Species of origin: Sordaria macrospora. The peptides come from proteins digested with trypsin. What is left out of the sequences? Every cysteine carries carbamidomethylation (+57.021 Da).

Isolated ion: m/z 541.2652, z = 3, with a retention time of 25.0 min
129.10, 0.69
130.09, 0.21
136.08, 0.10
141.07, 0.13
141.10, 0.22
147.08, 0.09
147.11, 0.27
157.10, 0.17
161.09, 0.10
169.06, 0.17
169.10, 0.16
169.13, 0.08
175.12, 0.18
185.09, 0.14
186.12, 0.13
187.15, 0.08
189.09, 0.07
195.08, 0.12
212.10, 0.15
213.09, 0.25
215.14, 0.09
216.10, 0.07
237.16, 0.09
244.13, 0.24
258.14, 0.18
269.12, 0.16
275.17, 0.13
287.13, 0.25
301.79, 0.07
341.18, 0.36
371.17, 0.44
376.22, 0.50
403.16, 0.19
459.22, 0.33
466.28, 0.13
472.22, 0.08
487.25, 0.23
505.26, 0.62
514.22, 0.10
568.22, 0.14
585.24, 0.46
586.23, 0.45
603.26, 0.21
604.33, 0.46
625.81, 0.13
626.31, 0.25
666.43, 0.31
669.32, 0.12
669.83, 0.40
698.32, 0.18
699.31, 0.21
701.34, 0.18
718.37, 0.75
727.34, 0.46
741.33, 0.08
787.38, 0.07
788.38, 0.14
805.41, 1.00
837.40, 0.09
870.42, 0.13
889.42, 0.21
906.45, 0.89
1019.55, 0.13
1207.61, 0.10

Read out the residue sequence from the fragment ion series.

The precursor, m/z 541.2652 with charge state 3+, has neutral mass 1620.774 Da.

y-ion ladder, read starting at the C-terminus, from H2O plus a proton (19.018):
y1 147.11: +128.09 = K
y2 275.17: +128.06 = Q
y3 376.22: +101.05 = T
y4 505.26: +129.04 = E
y5 604.33: +99.07 = V
y6 718.37: +114.04 = N
y7 805.41: +87.04 = S
y8 906.45: +101.04 = T
y 1207.61: +301.16 = a gap (residues unknown)
Spacing between the final y ion and MH+: 414.17 = a gap (residues unknown)

b ladder, read from the N-terminal end, beginning with a proton (1.007):
b 287.13: +286.12 = a gap (residues unknown)
b 472.22: +185.09 = a gap that could be A + N, or G + Q
b 603.26: +131.04 = M

Between the cleavages of b 287.13 and y 1207.61, by the precursor mass: 128.05 = Q
Between the cleavages of b 472.22 and y 1207.61, by the precursor mass: 57.04 = G
Between the cleavages of b 603.26 and y 906.45, by the precursor mass: 113.08 = L/I

Result: [286.12]QGMLTSNVETQK, incomplete where a mass is shown. I and L are not distinguished.

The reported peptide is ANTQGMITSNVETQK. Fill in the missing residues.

Gap 286.12 -> ANT (286.128)
Peptide mass: 1620.778 Da (calculated).

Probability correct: 99%
Fragment assignments:
* 129.10 = y(1)-H2O
* 130.09 = y(1)-NH3
* 147.11 = y(1)
* 161.09 = int TS-CO
* 169.06 = b(2)-NH3
* 187.15 = int IT-CO
* 189.09 = int TS
* 215.14 = int IT
* 216.10 = int NT
* 244.13 = y(4)-H2O^2
* 258.14 = y(2)-NH3
* 269.12 = b(3)-H2O
* 275.17 = y(2)
* 287.13 = b(3)
* 376.22 = y(3)
* 472.22 = b(5)
* 487.25 = y(4)-H2O
* 505.26 = y(4)
* 585.24 = b(6)-H2O
* 586.23 = b(6)-NH3
* 603.26 = b(6)
* 604.33 = y(5)
* 698.32 = b(7)-H2O
* 699.31 = b(7)-NH3
* 701.34 = y(6)-NH3
* 718.37 = y(6)
* 787.38 = y(7)-H2O
* 788.38 = y(7)-NH3
* 805.41 = y(7)
* 889.42 = y(8)-NH3
* 906.45 = y(8)
* 1207.61 = y(11)